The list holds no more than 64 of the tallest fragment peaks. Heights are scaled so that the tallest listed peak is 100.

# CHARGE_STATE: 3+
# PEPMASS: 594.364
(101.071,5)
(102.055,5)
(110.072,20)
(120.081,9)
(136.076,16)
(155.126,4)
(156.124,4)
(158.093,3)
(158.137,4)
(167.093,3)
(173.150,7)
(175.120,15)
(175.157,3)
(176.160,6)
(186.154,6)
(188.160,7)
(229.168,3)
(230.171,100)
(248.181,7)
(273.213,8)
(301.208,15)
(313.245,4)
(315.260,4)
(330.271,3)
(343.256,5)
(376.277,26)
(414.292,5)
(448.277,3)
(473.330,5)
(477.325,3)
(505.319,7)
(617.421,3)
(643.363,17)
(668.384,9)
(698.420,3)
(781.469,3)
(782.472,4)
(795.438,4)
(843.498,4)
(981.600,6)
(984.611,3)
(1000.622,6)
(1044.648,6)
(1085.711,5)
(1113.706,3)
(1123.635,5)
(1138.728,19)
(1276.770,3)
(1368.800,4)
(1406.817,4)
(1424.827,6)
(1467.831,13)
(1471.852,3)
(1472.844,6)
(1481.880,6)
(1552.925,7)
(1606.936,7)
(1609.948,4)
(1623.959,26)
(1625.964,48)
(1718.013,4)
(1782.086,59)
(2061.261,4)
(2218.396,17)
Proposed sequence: [TMT6plex]-ALNDK[TMT6plex]LYEK[TMT6plex]
Match probability: 0.99
Modified residues: a TMT 6/10/11-plex tag on the N-terminus, a TMT 6/10/11-plex tag on K5 and a TMT 6/10/11-plex tag on K9
Calculated monoisotopic mass: 1780.0703 Da
Matched intensity: 39%
Bond coverage: 7 of 8
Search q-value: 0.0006
Organism: Homo sapiens
Precursor neutral mass: 1780.070 Da
Order not fixed by the main ion series: N3-D4
Peak assignments: 102.055: imm E; 136.076: imm Y; 230.171: whole tag; 273.213: a1+; 301.208: b1+; 376.277: y1+; 414.292: b2+; 505.319: y2+; 643.363: b4+; 668.384: y3+; 781.469: y4+; 1000.622: b5+; 1085.711: a6+; 1113.706: b6+; 1138.728: y5+; 1276.770: b7+

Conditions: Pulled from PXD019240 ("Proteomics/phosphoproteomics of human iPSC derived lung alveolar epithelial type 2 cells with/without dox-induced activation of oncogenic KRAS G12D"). Sample origin: Homo sapiens. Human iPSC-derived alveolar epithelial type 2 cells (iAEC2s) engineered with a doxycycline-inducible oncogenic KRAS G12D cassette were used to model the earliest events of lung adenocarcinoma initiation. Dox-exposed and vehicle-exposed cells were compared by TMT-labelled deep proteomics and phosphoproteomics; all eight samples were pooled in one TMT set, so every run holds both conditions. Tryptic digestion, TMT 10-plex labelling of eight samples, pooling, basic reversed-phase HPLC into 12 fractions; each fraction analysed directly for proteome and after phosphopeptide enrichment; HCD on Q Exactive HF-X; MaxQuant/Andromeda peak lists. Recorded for this sample: strain: iPSC line with NKX2-1 GFP and SFTPC tdTomato reporters; material: iPSC-derived alveolar epithelial type 2 cells; genotype: doxycycline-inducible KRAS G12D in AAVS1; extract: whole proteome; tmt mix: doxycycline vs vehicle. Enzyme used for proteolysis: trypsin. Mass spectrometer: Q Exactive HF-X. The peak lists were processed by MaxQuant, which moves fragments of known charge to their 1+ m/z.